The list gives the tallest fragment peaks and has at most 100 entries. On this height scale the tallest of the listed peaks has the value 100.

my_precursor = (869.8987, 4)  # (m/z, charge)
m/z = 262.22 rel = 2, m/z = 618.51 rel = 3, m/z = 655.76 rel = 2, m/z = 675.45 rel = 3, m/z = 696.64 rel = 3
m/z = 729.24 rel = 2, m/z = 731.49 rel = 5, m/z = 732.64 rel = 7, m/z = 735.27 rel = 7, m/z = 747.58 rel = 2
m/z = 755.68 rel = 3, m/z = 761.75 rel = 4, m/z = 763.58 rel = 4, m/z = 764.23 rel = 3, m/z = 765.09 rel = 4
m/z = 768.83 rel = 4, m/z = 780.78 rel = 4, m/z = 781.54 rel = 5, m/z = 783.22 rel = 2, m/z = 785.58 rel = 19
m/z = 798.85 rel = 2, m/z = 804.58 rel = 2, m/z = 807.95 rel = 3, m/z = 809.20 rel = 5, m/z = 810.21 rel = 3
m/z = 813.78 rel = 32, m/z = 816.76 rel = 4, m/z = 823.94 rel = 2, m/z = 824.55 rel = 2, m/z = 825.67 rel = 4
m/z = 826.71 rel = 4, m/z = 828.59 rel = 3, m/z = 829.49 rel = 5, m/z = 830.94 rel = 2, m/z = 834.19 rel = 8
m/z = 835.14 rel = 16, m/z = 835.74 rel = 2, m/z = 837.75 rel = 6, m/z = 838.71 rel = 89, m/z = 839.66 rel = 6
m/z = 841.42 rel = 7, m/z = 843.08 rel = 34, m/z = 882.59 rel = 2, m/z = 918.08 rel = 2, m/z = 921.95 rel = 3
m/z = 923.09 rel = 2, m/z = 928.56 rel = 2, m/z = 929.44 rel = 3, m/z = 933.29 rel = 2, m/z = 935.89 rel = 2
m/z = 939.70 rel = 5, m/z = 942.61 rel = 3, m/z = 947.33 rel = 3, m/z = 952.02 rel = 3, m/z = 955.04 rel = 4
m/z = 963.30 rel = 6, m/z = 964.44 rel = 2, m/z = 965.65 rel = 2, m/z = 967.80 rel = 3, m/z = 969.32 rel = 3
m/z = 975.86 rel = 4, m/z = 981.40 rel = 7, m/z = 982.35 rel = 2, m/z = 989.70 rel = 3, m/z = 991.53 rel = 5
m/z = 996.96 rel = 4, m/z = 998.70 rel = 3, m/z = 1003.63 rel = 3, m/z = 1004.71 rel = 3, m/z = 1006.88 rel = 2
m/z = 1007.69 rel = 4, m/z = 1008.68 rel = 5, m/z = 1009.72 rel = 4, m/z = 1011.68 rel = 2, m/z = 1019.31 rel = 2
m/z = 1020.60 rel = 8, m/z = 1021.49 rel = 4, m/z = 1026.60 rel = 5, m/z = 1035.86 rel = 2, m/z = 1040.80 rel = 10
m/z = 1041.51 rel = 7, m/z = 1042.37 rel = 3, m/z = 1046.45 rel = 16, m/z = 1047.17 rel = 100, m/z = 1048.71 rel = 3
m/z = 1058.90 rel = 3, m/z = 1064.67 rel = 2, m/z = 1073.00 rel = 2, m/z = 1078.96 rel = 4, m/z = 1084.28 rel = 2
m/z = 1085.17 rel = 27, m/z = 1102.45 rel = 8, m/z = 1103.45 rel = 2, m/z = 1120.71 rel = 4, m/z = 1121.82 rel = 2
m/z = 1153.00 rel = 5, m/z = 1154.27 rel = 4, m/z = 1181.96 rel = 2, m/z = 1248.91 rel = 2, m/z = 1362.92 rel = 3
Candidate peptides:
1. ILLPVC[Carbamidomethyl]GTDGFTYDNEC[Carbamidomethyl]GIC[Carbamidomethyl]AHNAQHGTEVK | good, 90%
Mods: carbamidomethylation on C6, carbamidomethylation on C17 and carbamidomethylation on C20 | Error: +1.8 ppm | Intensity explained: 6% | Backbone bonds with an ion: 3 of 30 | Protein match: Ovoinhibitor (SPINK5, P10184) | Residues: 290-320 | Neutral mass: 3475.566 Da
Fragment matches: 834.19 is b15++, 1026.60 is b10, 1040.80 is y28-H2O+++ or y28-NH3+++, 1046.45 is y28+++

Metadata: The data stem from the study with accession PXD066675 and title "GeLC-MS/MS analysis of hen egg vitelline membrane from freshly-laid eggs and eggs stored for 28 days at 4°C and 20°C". Origin (species): Gallus gallus. The sample: strain: Lohmann Tradition laying hens; material: egg vitelline membrane; time: 28 days storage; treatment: storage at 20 °C. Digest: trypsin. Acquisition instrument: LTQ Orbitrap Velos. Low-resolution MS/MS; allow 0.5 m/z on fragment masses.